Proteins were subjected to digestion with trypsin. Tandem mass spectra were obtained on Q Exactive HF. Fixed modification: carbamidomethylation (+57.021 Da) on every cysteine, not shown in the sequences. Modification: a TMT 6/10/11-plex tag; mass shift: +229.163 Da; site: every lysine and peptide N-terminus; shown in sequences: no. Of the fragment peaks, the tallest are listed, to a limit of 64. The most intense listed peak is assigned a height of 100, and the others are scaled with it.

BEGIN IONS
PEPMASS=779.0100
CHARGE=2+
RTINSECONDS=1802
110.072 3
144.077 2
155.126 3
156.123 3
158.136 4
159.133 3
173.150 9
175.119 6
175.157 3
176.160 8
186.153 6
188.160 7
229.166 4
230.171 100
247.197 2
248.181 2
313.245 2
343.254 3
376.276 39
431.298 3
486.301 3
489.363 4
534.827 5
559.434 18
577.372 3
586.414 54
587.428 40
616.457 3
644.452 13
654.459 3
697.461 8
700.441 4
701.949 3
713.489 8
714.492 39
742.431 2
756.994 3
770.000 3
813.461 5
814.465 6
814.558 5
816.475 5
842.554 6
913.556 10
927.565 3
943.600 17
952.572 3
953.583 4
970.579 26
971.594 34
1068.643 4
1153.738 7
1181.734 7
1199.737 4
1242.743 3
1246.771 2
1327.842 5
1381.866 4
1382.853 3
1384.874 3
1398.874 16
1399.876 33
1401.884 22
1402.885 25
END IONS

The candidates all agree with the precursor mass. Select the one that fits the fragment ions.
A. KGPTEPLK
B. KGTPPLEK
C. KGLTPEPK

Answer: A

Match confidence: probable, 90%
Peaks accounted for: 230.171 [cleaved tag] | 586.414 [y(3)] | 587.428 [b(1)] | 376.276 [y(1)] | 971.594 [b(5)] | 970.579 [y(7)] | 559.434 [a(1)] | 943.600 [a(5)] | 644.452 [b(2)] | 913.556 [y(6)] | 1153.738 [a(7)] | 1181.734 [b(7)] | 842.554 [b(4)] | 814.558 [a(4)] | 534.827 [b(6) 2+] | 489.363 [y(2)] | 1068.643 [b(6)] | 953.583 [b(5)-H2O] | 616.457 [a(2)] | 486.301 [b(5) 2+] | 770.000 [precursor-H2O 2+] | 952.572 [y(7)-H2O]